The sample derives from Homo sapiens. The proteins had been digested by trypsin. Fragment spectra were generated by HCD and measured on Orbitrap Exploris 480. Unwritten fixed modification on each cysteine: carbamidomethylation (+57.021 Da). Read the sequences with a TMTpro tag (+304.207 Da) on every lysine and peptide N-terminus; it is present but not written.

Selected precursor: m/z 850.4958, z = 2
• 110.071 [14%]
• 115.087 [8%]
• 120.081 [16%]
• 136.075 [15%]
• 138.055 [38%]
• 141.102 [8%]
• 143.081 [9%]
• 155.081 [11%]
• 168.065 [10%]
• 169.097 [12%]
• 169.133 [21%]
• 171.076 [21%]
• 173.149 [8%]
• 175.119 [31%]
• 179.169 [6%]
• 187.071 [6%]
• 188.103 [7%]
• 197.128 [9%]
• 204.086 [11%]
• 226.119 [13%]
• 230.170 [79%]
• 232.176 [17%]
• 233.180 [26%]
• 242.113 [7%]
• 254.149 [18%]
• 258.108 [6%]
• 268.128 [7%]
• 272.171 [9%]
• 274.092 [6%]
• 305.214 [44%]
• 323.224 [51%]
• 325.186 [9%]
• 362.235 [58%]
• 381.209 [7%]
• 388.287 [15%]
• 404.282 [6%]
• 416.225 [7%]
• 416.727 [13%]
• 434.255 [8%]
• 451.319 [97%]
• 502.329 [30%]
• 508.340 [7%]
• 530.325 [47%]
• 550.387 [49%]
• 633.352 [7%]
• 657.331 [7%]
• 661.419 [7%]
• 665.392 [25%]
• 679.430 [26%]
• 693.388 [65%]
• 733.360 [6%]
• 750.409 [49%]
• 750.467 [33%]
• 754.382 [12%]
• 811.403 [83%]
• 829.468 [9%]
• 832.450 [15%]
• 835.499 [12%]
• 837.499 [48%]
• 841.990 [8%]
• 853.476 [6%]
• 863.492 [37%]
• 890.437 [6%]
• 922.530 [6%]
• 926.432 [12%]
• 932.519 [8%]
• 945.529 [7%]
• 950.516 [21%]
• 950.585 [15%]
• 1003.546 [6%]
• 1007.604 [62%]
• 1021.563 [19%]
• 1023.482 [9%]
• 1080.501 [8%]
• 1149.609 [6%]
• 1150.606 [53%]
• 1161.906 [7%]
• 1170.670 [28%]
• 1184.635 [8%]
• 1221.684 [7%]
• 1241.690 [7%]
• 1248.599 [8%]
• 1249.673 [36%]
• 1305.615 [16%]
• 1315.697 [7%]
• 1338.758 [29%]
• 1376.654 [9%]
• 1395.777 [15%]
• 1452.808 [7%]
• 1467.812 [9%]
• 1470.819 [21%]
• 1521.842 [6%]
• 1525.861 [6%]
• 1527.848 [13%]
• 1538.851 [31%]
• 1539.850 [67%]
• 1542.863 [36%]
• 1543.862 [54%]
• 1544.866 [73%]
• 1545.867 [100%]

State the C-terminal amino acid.
That is lysine (K).

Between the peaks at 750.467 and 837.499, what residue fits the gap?
The gap comes to 87.032. The residue that fits is serine (S), residue mass 87.032.

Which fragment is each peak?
{"y1 +K": 451.319, "y2 +V": 550.387, "y3 +E": 679.430, "y4 +A": 750.467, "y5 +S": 837.499, "y6 +L": 950.585, "y7 +G": 1007.604, "y8 +Y": 1170.670, "y10 +PA": 1338.758, "b1 +G": 362.235, "b3 +PA": 530.325, "b4 +Y": 693.388, "b5 +G": 750.409, "b6 +L": 863.492, "b8 +SA": 1021.563, "b9 +E": 1150.606, "b10 +V": 1249.673, "y3-H2O": 661.419, "b7-H2O": 932.519, "b8-H2O": 1003.546, "a3": 502.329, "a4": 665.392, "a6": 835.499, "a10": 1221.684, "precursor-NH3++": 841.990, "imm. Y": 136.075, "whole tag": 305.214}

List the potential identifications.
- GPAYGLSAEVK (99%)